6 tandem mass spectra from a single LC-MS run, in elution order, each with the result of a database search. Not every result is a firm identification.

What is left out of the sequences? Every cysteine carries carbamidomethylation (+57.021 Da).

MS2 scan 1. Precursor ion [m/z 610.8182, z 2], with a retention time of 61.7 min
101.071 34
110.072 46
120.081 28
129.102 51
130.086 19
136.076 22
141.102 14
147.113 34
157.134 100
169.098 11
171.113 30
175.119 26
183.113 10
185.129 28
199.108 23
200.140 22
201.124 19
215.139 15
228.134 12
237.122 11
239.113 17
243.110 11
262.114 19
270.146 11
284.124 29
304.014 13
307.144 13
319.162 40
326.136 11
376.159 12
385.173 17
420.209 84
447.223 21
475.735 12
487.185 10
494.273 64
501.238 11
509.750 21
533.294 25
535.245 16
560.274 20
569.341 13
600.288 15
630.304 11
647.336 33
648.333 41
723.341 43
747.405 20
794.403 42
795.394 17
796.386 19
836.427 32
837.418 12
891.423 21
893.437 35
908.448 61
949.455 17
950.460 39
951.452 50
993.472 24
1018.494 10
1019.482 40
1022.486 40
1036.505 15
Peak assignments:
101.071  imm. Q
120.081  imm. F
129.102  y1-H2O+
130.086  y1-NH3+
147.113  y1+
157.134  a2+
185.129  b2+
319.162  y3+
376.159  internal NFN
420.209  y4+
509.750  y9-H2O++
533.294  y5+
630.304  y6-NH3+
647.336  y6+
794.403  y7+
891.423  y8-NH3+
908.448  y8+
1018.494  y9-H2O+
1019.482  y9-NH3+
1036.505  y9+
Proposed peptides:
  ALQNFNITGDK: 99%
Protein: Aspartate ammonia-lyase (aspA, A0AAI8QH55)
Protein's organism: Helicobacter cinaedi
Precursor neutral mass: 1219.622 Da

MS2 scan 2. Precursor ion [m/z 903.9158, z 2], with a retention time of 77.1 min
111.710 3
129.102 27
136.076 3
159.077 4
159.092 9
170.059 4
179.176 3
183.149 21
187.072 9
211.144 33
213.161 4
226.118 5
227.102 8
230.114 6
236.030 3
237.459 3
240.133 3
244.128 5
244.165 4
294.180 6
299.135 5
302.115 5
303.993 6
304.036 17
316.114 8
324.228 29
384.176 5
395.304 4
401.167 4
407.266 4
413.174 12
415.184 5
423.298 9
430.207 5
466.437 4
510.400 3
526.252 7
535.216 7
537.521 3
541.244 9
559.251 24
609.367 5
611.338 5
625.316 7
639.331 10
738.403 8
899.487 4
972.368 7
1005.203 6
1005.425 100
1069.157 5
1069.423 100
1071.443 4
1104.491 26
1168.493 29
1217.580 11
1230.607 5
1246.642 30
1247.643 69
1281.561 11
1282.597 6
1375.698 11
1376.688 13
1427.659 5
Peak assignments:
159.077  a2+
187.072  b2+
316.114  b3+
324.228  internal PII
423.298  internal PIIV
526.252  b5+
535.216  y10++
611.338  a6+
639.331  b6+
738.403  b7+
972.368  y9+
1005.425  y10-CH4SO+
1069.423  y10+
1104.491  y11-CH4SO+
1168.493  y11+
1217.580  y12-CH4SO+
Proposed peptides:
  GEEPIIVPSGSCAGM(ox)MR: 50%
  GEEPIIVPSGSCAGMM(ox)R: 40%
These differ only in where the modification sits.
Protein: Cysteine-rich domain protein (HCBAA847_0306, A0AAI8QFF7)
Protein's organism: Helicobacter cinaedi
Precursor neutral mass: 1805.817 Da

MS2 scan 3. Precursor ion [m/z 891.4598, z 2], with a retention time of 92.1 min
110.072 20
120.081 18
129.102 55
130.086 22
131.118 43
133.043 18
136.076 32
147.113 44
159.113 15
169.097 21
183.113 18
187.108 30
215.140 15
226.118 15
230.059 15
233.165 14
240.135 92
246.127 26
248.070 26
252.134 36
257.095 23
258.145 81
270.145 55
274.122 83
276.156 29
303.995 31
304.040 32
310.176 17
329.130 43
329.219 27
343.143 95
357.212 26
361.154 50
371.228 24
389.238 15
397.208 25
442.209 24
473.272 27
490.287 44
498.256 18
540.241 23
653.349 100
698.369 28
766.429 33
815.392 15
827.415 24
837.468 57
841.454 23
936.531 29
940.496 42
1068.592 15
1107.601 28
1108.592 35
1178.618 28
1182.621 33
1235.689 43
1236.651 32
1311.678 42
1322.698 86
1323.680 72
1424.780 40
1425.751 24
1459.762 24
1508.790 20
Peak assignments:
129.102  y1-H2O+
130.086  y1-NH3+
133.043  imm. C(cam)
136.076  imm. Y
147.113  y1+
215.140  internal TI
230.059  internal CS-H2O
246.127  a2+
248.070  internal CS
258.145  y2-H2O+
274.122  b2+
276.156  y2+
343.143  b3-H2O+
361.154  b3+
371.228  y3-H2O+
389.238  y3+
442.209  b4-H2O+
490.287  y4+
653.349  y5+
766.429  y6+
837.468  y7+
936.531  y8+
1107.601  y10+
1178.618  y11+
1322.698  y13+
1508.790  y15+
Proposed peptides:
  ICSVSGAGNVAIYTIEK: 99%
Protein: Glutamate dehydrogenase (gdhA, A0AAI8MPV1)
Protein's organism: Helicobacter cinaedi
Precursor neutral mass: 1780.905 Da
Likely also present: VSAVLENKLESLTSYK/2 at m/z 890.99, with b2+ 187.108, y2+ 310.176, b4+ 357.212, y3+ 397.208, y4+ 498.256, y6+ 698.369, y7+ 827.415, y8+ 940.496, y9+ 1068.592, y11+ 1311.678

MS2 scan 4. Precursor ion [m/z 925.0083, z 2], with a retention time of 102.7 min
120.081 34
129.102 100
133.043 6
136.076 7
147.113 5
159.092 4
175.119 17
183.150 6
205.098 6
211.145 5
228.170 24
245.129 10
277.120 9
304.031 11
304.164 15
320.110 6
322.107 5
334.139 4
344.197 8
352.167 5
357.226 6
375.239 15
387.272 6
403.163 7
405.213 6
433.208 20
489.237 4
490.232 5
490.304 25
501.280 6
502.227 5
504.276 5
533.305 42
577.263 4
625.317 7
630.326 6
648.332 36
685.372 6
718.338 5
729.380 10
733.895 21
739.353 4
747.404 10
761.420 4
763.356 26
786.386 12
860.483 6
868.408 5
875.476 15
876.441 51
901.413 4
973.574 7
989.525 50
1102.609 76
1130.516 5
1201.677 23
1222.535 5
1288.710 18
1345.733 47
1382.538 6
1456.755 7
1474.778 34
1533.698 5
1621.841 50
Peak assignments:
120.081  imm. F
175.119  y1+
211.145  b2-NH3+
228.170  b2+
277.120  internal FE
334.139  internal FEG
357.226  b3-H2O+
375.239  b3+
405.213  internal KFE
504.276  b4+
533.305  y5+
630.326  b6-H2O+
648.332  b6+
747.404  b7+
763.356  y7+
860.483  b8+
875.476  y16++
876.441  y8+
973.574  b9+
989.525  y9+
1102.609  y10+
1201.677  b11+
1288.710  y12+
1345.733  y13+
1456.755  y14-H2O+
1474.778  y14+
1621.841  y15+
Proposed peptides:
  VKFEGSVLILDDSSIAR: 99%
Protein: CheW-like protein (HCBAA847_2082, A0AAI8QHZ8)
Protein's organism: Helicobacter cinaedi
Precursor neutral mass: 1848.002 Da

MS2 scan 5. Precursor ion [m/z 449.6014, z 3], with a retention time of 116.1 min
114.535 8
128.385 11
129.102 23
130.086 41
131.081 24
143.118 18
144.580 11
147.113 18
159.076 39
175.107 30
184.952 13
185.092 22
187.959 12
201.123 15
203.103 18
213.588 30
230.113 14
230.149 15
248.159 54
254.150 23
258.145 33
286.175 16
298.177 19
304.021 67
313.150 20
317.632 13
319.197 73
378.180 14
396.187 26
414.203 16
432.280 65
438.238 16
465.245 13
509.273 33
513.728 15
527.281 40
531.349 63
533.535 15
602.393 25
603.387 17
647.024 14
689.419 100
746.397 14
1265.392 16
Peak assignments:
129.102  y1-H2O+
130.086  y1-NH3+
131.081  internal SA-CO
147.113  y1+
159.076  internal SA
175.107  a2+
185.092  b2-H2O+
201.123  internal LS
203.103  b2+
230.113  internal SAA
230.149  y2-H2O+
248.159  y2+
258.145  internal SAV
286.175  internal LAT
298.177  b3-H2O+
319.197  y3+
432.280  y4+
527.281  b6-H2O+
531.349  y5+
602.393  y6+
689.419  y7+
Proposed peptides:
  TTLSAAISAVLATK: 99%
Protein: Elongation factor Tu (tuf, A0AAI8QHM7)
Protein's organism: Helicobacter cinaedi
Precursor neutral mass: 1345.782 Da

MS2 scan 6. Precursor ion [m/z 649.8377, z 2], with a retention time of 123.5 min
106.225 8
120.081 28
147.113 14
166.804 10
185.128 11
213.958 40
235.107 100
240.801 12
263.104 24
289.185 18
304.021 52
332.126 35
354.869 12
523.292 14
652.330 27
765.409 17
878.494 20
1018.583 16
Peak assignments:
120.081  imm. F
147.113  y1+
185.128  internal AL
235.107  a2+
263.104  b2+
289.185  y3+
332.126  b3-H2O+
523.292  y5+
652.330  y6+
765.409  y7+
878.494  y8+
Proposed peptides:
  DFSALLESFAAK: 99%
Protein: Putative peroxiredoxin bcp (bcp, A0AAI8MKG1)
Protein's organism: Helicobacter cinaedi
Precursor neutral mass: 1297.661 Da

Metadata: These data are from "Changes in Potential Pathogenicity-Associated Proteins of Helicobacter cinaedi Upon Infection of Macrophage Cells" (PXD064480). The sample analysed here came from Helicobacter cinaedi CCUG 18818 = ATCC BAA-847. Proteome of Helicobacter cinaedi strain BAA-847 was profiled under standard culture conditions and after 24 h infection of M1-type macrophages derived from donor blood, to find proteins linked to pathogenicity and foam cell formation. Sample details: strain: ATCC BAA-847. Digested with trypsin. The measurements were made on Q Exactive HF.